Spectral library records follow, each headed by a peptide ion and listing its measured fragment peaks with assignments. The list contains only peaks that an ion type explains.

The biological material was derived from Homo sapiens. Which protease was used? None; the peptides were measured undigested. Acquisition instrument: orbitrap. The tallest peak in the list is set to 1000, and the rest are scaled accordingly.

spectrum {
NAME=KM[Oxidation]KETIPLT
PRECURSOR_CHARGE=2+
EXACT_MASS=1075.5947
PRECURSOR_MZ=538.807
# m/z,Int.,Annotation
84.082,451,imm K-NH3
86.097,729,imm L/I
102.056,138,y1-H2O
120.066,243,y1
215.140,133,y2-H2O
233.150,151,y2
276.137,111,b2
312.193,440,y3-H2O
330.203,1000,y3
413.729,341,b7-H2O(2+)
422.735,573,b7(2+)
479.276,315,b8(2+)
683.411,707,b6-CH4SO
719.413,194,a6
729.397,398,b6-H2O
747.409,781,b6
}
How sure: near certain

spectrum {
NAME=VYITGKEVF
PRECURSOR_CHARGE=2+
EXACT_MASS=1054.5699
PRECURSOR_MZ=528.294
# m/z,Int.,Annotation
84.081,104,imm K-NH3
86.097,300,imm L/I
120.081,188,imm F
136.076,963,imm Y
166.087,200,y1
186.124,208,GK internal
187.145,40,IT-CO internal
215.140,73,IT internal
229.119,41,EV internal
235.145,1000,a2
263.140,496,b2
287.172,168,TGK internal
297.156,46,GKE-H2O internal
315.168,47,GKE internal
357.213,31,KEV internal
400.256,77,ITGK internal
414.237,94,GKEV internal
416.214,183,TGKE internal
522.291,55,y4
579.316,118,y5
680.363,220,y6
773.427,40,b7-H2O
775.439,33,y7-H2O
791.428,88,b7
793.447,136,y7
}
How sure: near certain